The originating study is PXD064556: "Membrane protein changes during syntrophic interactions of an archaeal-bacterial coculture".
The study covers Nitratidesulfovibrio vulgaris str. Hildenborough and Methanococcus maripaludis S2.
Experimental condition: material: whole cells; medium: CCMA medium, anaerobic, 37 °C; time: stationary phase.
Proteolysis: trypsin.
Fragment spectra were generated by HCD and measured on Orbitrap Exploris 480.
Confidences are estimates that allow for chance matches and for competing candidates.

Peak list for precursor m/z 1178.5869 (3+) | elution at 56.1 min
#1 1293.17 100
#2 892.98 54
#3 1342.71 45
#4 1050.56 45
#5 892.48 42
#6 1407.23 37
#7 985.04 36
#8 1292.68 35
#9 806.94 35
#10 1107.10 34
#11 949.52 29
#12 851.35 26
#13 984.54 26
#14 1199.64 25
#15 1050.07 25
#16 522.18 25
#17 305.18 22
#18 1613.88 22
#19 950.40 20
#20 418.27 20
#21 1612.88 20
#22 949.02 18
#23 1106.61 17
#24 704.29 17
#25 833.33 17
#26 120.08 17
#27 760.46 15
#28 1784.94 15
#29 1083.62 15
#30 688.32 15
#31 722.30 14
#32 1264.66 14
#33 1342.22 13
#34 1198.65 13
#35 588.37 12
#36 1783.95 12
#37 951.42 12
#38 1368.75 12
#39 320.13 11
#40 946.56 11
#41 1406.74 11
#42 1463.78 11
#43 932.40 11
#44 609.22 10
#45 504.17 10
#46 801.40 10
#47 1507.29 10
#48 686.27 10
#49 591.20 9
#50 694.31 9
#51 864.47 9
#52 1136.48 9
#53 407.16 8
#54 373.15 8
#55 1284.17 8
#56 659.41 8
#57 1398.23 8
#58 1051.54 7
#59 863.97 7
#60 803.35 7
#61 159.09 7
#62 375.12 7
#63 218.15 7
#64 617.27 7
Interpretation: FGDSDSLEVGEWLMAIGNPFGLDHSVTAGILSAK [99%]
Mods: none; Chemical formula: C158H241N39O51S; Theoretical neutral mass: 3532.7184 Da; Error: +5.8 ppm; Matched intensity: 73%; Bond coverage: 24 of 33; Species: Nitratidesulfovibrio vulgaris; Measured neutral mass: 3532.739 Da; Order not fixed by the main ion series: F1-D3, G10-E11, W12-L13, P19-F20, G21-L22, S25-V26, G29-I30, A33-K34
Ion assignments: y2 +AK = 218.15; y3 +S = 305.18; y4 +L = 418.27; y6 +GI = 588.37; y7 +A = 659.41; y8 +T = 760.46; y10 +SV = 946.56; y11 +H = 1083.62; y12 +D = 1198.65; y14 +GL = 1368.75; y16 +PF = 1612.88; y16++ = 806.94; y17++ +N = 863.97; y18 +G = 1783.95; y18++ = 892.48; y19++ +I = 949.02; y20++ +A = 984.54; y21++ +M = 1050.07; y23++ +WL = 1199.64; y25++ +GE = 1292.68; y26++ +V = 1342.22; y27++ +E = 1406.74; b3 +FGD = 320.13; b4 +S = 407.16; b5 +D = 522.18; b6 +S = 609.22; b7 +L = 722.30; b8 +E = 851.35; b11 +VGE = 1136.48; y25-NH3++ = 1284.17; b5-H2O = 504.17; b6-H2O = 591.20; b7-H2O = 704.29; b8-H2O = 833.33; b9-H2O = 932.40; a7 = 694.31; int. GEW = 373.15; int. GDSD = 375.12; F immonium = 120.08; W immonium = 159.09; y17++ M+1 = 864.47; y18++ M+1 = 892.98; y19++ M+1 = 949.52; y20++ M+1 = 985.04; y25++ M+1 = 1293.17; y16 M+1 = 1613.88